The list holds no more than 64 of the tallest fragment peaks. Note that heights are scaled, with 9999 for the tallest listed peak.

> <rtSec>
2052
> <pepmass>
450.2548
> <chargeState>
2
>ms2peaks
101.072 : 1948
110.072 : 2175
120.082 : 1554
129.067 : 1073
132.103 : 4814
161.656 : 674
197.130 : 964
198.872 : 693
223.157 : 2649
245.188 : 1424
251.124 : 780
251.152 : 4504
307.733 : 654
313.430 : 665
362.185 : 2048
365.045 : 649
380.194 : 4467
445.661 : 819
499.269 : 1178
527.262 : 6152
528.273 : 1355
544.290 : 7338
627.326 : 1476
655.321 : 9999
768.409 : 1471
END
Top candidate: HIEFQIL (very strong)
Mods: none | Formula: C43H66N10O11 | Calculated mass: 898.4913 Da | Precursor mass error: +4.2 ppm | Backbone bonds with an ion: 5 of 6 | Specificity: one end was not made by the enzyme | Order taken from the database: H1-I2
Peak assignments:
* 101.072 = imm(Q)
* 110.072 = imm(H)
* 120.082 = imm(F)
* 132.103 = y1
* 223.157 = a2
* 245.188 = y2
* 251.152 = b2
* 362.185 = b3-H2O
* 380.194 = b3
* 499.269 = a4
* 527.262 = b4
* 627.326 = a5
* 655.321 = b5
* 768.409 = b6

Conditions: The sample originates from Desulfofundulus sp. TPOSR. The study asks which enzymes a newly isolated thermophilic sulfate reducer uses to oxidise methanol, since its methyl transferase operon is incomplete. Cells were grown with sulfate and methanol, ethanol or lactate as electron donor, in medium with or without cobalt and vitamin B12, and whole-cell proteomes were compared by label-free quantification. Sample conditions: strain: TPOSR (DSM 110707); genome: GCF_011393055.1; material: cells; time: mid-exponential phase. Peptides were produced with trypsin as the protease. The peptide ions were fragmented by HCD; the mass spectrometer was Orbitrap Exploris 480.